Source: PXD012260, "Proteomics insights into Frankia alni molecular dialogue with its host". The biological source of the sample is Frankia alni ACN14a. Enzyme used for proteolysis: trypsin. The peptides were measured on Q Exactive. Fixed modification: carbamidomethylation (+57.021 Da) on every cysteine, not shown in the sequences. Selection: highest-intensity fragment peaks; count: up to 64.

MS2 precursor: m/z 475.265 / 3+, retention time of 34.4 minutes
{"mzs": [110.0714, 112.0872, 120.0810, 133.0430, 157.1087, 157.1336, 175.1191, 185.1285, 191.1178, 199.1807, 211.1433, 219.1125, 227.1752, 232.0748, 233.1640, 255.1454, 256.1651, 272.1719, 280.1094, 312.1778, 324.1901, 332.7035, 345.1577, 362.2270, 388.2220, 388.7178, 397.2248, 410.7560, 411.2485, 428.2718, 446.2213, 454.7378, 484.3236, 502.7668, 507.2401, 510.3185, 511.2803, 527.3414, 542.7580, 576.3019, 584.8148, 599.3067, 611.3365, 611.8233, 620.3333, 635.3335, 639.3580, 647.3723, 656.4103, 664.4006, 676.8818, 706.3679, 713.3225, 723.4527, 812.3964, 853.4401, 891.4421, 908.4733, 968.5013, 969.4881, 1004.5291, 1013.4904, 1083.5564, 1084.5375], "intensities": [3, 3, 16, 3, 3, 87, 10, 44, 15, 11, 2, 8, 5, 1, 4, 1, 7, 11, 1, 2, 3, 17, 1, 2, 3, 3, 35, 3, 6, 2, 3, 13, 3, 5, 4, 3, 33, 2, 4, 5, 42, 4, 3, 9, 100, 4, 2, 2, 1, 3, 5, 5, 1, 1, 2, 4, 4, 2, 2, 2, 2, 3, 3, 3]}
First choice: ALAFLDEHVRPR [99%]
Chemical formula: C64H102N20O17 | Calculated mass: 1422.7732 Da | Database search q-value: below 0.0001 | Neutral mass: 1422.773 Da | Stretches of unproven order: none
Identified fragments:
y1: 175.1191
y2: 272.1719
y3: 428.2718
y4: 527.3414
y5: 664.4006
y5^2: 332.7035
y6^2: 397.2248
y7: 908.4733
y7^2: 454.7378
y8^2: 511.2803
y9^2: 584.8148
y10^2: 620.3333
y11^2: 676.8818
b2: 185.1285
b3: 256.1651
y1-18: 157.1087
y2-17: 255.1454
y3-17: 411.2485
y4-17: 510.3185
y5-17: 647.3723
y5-17^2: 324.1901
y6-18^2: 388.2220
y7-17: 891.4421
y7-17^2: 446.2213
y8-17: 1004.5291
y8-17^2: 502.7668
y9-17^2: 576.3019
y10-17^2: 611.8233
a2: 157.1336
internal AF-28: 191.1178
internal AF: 219.1125
imm H: 110.0714
imm R-17: 112.0872
imm F: 120.0810